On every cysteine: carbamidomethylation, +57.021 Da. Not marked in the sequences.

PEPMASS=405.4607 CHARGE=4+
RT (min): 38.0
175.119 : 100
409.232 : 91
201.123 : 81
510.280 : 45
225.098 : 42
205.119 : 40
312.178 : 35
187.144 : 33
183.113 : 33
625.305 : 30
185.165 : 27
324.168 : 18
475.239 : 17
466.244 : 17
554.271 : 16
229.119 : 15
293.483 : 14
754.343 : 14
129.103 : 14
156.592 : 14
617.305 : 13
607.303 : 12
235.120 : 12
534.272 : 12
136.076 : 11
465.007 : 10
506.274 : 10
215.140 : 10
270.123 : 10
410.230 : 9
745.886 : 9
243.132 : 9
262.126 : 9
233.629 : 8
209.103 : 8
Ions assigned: 175.119 -> y1, 312.178 -> y2, 156.592 -> y2^2, 409.232 -> y3, 205.119 -> y3^2, 510.280 -> y4, 625.305 -> y5, 209.103 -> y5^3, 754.343 -> y6, 534.272 -> y9^2, 229.119 -> b2, 607.303 -> y5-H2O, 201.123 -> a2, 187.144 -> internal-TL-CO, 215.140 -> internal-TL, 225.098 -> internal-SH, 235.120 -> internal-PH, 243.132 -> internal-LE, 324.168 -> internal-VSH
Top hit: VEVSHVTLEDTPHR 0.99
Mods: none
Calculated mass: 1617.8111 Da
Bond coverage: 8 of 13
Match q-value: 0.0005
Residues the ladder does not order: V1-E2, V3-H5, V6-L8

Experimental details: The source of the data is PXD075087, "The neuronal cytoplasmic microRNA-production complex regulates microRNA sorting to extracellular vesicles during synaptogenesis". The sample under study is from Rattus norvegicus. Recorded for this sample: material: primary embryonic neurons; time: 7 days in vitro; treatment: TRBP antibody immunoprecipitation. The protein sample was treated with trypsin for digestion. Data acquired on Q Exactive Plus.